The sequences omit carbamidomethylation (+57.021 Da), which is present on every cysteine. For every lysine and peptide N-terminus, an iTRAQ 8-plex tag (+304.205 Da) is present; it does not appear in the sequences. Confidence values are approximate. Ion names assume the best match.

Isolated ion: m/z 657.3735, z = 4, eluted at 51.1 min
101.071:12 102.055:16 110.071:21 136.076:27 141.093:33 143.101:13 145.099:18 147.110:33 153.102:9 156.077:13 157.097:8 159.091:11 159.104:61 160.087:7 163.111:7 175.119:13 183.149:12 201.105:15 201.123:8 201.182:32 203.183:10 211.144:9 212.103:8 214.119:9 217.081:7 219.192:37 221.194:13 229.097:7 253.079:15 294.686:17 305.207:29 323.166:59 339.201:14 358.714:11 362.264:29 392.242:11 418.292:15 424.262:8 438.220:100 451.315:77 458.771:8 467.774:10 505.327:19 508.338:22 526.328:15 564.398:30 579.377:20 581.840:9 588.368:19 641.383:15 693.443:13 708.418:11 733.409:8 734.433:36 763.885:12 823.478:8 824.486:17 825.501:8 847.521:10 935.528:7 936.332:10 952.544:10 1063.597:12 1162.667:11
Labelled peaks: 451.315 -> y1+ | 734.433 -> b4+ | 564.398 -> y2+ | 588.368 -> b3-H2O+ | 505.327 -> b2+ | 824.486 -> y4+ | 102.055 -> immonium E | 339.201 -> internal PLQ | 693.443 -> y3+ | 101.071 -> immonium Q | 1063.597 -> b7+ | 1162.667 -> b8+ | 392.242 -> b1+ | 467.774 -> y5-H2O++ | 952.544 -> y5+ | 847.521 -> b5+ | 581.840 -> y7++ | 935.528 -> y5-NH3+
Top hit: SITQLSEVSTNPLQMELK
Certainty: 0.99
Modifications: only the fixed ones | Chemical formula: C100[13C]14H196N28[15N]2O37S | Precursor mass error: +5.3 ppm | Intensity explained: 28% | Species: Penaeus vannamei | Precursor neutral mass: 2625.465 Da | Peptide ends: one end was not made by the enzyme | Order not shown by the fragments: T3-Q4, S6-E7, S9-N11, P12-L13

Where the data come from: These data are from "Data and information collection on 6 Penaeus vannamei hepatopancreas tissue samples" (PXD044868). organism=Penaeus vannamei. Sample details: material: hepatopancreas; treatment: white spot syndrome virus infection; time: 12 h post infection. Cleavage enzyme: trypsin. The mass spectrometer used for acquisition was Q Exactive HF.